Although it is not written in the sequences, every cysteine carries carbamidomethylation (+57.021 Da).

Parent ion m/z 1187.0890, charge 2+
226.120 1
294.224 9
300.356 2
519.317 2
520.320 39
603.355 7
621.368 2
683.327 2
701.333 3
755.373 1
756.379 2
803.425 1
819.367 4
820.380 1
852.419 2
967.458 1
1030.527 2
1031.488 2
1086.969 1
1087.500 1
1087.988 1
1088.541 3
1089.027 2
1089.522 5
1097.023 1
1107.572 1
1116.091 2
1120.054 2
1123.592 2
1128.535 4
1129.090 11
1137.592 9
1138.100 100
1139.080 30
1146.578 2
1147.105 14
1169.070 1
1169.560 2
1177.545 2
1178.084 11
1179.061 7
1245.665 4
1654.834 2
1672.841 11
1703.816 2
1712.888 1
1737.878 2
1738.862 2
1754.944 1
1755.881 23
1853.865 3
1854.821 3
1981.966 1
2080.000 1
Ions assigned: 294.224 [y(2)+], 520.320 [y(4)+], 701.333 [y(5)+], 1703.816 [y(14)+], 852.419 [y(14)++], 1245.665 [b(12)+], 1672.841 [b(16)+], 1853.865 [b(17)+], 1097.023 [b(20)++], 603.355 [y(5)-H3PO4+], 683.327 [y(5)-H2O+], 1030.527 [y(9)-H3PO4+], 803.425 [y(14)-H3PO4++], 226.120 [b(3)-H2O+], 1654.834 [b(16)-H2O+], 1755.881 [b(17)-H3PO4+], 1981.966 [b(19)-H3PO4+], 1138.100 [precursor-H3PO4++], 1178.084 [precursor-H2O++]
Peptide: GSVVNVNPTNTR[Label:13C(6)]PQSDT[Phospho]PEIR[Label:13C(6)], probability 0.90
Chemical formula: C82[13C]12H158N31O38P; Precursor mass error: +4.6 ppm; Intensity explained: 64%; Source protein: Mitogen-activated protein kinase kinase kinase kinase 4 (MAP4K4, O95819); Residues: 899-919; Protein's organism: Homo sapiens; Neutral mass: 2372.163 Da; Order not shown by the fragments: G1-N7, P8-R12, P13-D16, P18-E19

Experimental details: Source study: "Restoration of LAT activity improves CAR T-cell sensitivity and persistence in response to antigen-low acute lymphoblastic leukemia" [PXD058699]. Organism(s): Homo sapiens. The protein sample was treated with trypsin for digestion. The peptide ions were fragmented by HCD; the mass spectrometer was Q Exactive HF-X.